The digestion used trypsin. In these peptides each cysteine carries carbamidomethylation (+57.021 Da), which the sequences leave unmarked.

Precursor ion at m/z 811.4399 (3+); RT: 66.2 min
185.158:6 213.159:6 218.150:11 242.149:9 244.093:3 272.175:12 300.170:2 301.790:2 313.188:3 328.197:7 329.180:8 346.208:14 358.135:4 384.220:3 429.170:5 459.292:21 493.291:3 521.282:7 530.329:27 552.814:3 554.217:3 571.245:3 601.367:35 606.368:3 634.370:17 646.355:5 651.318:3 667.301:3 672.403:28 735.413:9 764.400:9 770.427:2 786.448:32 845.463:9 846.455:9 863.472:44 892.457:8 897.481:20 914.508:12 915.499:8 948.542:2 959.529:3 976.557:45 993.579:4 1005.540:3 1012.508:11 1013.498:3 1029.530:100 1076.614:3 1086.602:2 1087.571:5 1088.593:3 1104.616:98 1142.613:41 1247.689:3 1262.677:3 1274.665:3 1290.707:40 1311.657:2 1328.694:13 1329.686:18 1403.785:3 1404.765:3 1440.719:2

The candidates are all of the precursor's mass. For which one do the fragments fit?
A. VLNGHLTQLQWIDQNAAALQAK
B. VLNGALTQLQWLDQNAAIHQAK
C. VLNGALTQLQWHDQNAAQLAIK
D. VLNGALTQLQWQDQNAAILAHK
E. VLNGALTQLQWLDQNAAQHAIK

The answer is VLNGHLTQLQWIDQNAAALQAK, option A.

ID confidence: 0.99
Peak assignments:
b2	213.159
y2	218.150
internal-QL	242.149
internal-DQ	244.093
internal-WI-CO	272.175
internal-WI	300.170
internal-ALQ	313.188
y3-H2O	328.197
y3-NH3	329.180
y3	346.208
internal-DQN	358.135
b4	384.220
internal-DQNA	429.170
y4	459.292
a5	493.291
b5	521.282
y5	530.329
b10 2+	552.814
y6	601.367
a6	606.368
b6	634.370
y7	672.403
b7	735.413
y8	786.448
b8-H2O	845.463
b8	863.472
y9-NH3	897.481
y9	914.508
b9-NH3	959.529
b9	976.557
y10-NH3	1012.508
y10	1029.530
a10	1076.614
b10-H2O	1086.602
b10	1104.616
y11	1142.613
b11	1290.707
y12-NH3	1311.657
y12	1328.694
y12 13C	1329.686
b12	1403.785